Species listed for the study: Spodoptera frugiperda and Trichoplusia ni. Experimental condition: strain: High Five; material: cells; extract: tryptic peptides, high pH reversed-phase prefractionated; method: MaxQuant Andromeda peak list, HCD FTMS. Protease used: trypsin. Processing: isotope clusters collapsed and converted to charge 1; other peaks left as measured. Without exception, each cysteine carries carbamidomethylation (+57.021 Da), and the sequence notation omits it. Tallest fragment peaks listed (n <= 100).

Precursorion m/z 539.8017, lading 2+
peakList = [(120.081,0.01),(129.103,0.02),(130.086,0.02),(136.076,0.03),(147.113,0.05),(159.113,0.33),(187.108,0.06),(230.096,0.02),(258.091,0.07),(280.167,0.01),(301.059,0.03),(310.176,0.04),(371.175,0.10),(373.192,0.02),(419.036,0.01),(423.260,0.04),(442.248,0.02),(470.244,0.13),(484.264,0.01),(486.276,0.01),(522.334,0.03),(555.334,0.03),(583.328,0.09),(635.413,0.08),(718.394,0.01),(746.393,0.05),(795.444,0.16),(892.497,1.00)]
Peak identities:
y1 +K	147.11
y2 +Y	310.18
y3 +L	423.26
y4 +V	522.33
y5 +L	635.41
y6 +C	795.44
y7 +P	892.50
b2 +SV	187.11
y1-H2O	129.10
y1-NH3	130.09
a2	159.11
internal-PC-CO	230.10
internal-PC	258.09
internal-PCL	371.18
internal-CLV	373.19
internal-VPCL	470.24
internal-CLVL	486.28
internal-PCLVL	583.33
internal-PCLVLY	746.39
imm Y	136.08
Assignment: SVPCLVLYK
Estimated confidence: very high, 99%
Competing matches: n/a
Modifications: only the fixed ones | Calculated monoisotopic mass: 1077.5893 Da | Explained intensity: 94% | Bonds covered: 7 of 8 | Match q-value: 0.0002 | Protein's organism: Trichoplusia ni | Observed mass: 1077.589 Da | Residues whose order the peaks leave open: S1-V2